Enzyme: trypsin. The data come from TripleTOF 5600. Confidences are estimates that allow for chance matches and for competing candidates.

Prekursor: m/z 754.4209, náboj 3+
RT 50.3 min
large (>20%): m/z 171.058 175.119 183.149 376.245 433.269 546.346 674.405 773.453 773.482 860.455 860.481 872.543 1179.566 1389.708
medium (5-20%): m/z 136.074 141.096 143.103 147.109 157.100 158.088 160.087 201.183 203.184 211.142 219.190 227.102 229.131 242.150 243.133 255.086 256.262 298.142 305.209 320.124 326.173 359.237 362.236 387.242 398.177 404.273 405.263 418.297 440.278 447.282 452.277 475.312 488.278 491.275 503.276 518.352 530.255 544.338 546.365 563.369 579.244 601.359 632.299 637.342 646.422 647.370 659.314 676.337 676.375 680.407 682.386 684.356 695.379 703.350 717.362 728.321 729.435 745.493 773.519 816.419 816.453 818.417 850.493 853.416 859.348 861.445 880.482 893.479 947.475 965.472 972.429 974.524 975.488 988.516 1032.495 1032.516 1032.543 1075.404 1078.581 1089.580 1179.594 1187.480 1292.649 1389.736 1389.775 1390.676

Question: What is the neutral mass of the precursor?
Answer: The value is 2260.241 Da, the product of (m/z − 1.00728) and 3.

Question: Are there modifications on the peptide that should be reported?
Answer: Affirmative: an iTRAQ 8-plex tag on the N-terminus.

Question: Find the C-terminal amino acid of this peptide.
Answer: Arginine, written R.

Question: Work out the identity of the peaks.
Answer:
674.405 → b3+
433.269 → b1+
773.482 → b4+
1389.708 → y12+
872.543 → b5+
175.119 → y1+
546.346 → b2+
860.455 → y7+
1032.516 → y9+
1179.594 → y10+
305.209 → cleaved tag
488.278 → y4+
229.131 → y2-NH3+
530.255 → int(PLFGD)
601.359 → y5+
1292.649 → y11+
646.422 → a3+
359.237 → y3+
320.124 → int(FGD)
975.488 → y8+
729.435 → y6+
518.352 → a2+

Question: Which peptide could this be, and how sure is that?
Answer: (itraq8)-QLQVVPLFGDMQIELAR
Est. probability: 0.99

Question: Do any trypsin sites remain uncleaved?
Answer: None present.

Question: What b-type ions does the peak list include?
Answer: b1, b2, b3, b4 and b5.